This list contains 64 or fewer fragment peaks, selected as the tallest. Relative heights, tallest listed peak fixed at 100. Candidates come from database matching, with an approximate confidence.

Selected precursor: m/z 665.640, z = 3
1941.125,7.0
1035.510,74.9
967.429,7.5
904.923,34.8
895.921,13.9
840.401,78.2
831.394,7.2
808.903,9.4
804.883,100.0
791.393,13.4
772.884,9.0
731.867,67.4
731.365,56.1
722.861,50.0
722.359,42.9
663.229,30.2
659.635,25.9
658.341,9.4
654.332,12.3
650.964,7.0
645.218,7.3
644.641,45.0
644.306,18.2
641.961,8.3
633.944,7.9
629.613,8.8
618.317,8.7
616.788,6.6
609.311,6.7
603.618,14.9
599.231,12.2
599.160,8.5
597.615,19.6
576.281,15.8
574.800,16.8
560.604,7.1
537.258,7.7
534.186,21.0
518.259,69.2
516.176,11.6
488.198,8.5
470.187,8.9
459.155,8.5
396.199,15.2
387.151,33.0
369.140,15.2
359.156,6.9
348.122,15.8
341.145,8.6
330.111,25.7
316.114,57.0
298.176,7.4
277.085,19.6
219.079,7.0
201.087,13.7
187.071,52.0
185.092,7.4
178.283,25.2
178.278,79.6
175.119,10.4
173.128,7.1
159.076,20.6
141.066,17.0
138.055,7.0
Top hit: ADEAM[Oxidation]EPSLPFHENVHR (99%)
Calculated monoisotopic mass: 1993.8952 Da
Matched intensity: 78%
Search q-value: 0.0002
From protein: Uncharacterized HTH-type transcriptional regulator YhgD (yhgD, P32398)
Position in protein: 67-83
Protein's organism: Bacillus subtilis
Measured neutral mass: 1993.898 Da
Marked peaks:
159.076 → a(2)+
175.119 → y(1)+
185.092 → internal PS
187.071 → b(2)+
201.087 → internal EA
219.079 → internal AM[Oxidation]
277.085 → internal M[Oxidation]E
298.176 → internal PSL
316.114 → b(3)+
330.111 → internal EAM[Oxidation]-H2O
348.122 → internal EAM[Oxidation]
359.156 → a(4)+
369.140 → b(4)-H2O+
387.151 → b(4)+
396.199 → y(6)++
470.187 → b(5)-CH4SO+
516.176 → b(5)-H2O+
518.259 → y(8)++
534.186 → b(5)+
560.604 → y(14)+++
574.800 → y(9)++
599.231 → b(6)-CH4SO+
603.618 → y(15)+++
609.311 → y(10)-H2O++
618.317 → y(10)++
641.961 → y(16)+++
644.306 → p-CH4SO+++
645.218 → b(6)-H2O+
654.332 → y(5)+
659.635 → p-H2O+++
663.229 → b(6)+
722.359 → y(12)-H2O++
722.861 → y(12)-H2O++ 13C
731.365 → y(12)++
731.867 → y(12)++ 13C
772.884 → y(13)-CH4SO++
791.393 → y(6)+
804.883 → y(13)++
831.394 → y(14)-H2O++
840.401 → y(14)++
895.921 → y(15)-H2O++
904.923 → y(15)++
1035.510 → y(8)+

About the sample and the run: The sample was prepared from Bacillus subtilis subsp. subtilis str. 168. Sample details: strain: 168; material: cells, soluble proteome; treatment: in-cell crosslinking with DSSO; extract: crosslinked peptides enriched by cation exchange and size exclusion chromatography. Enzyme: trypsin. These spectra were measured on Orbitrap Fusion Lumos.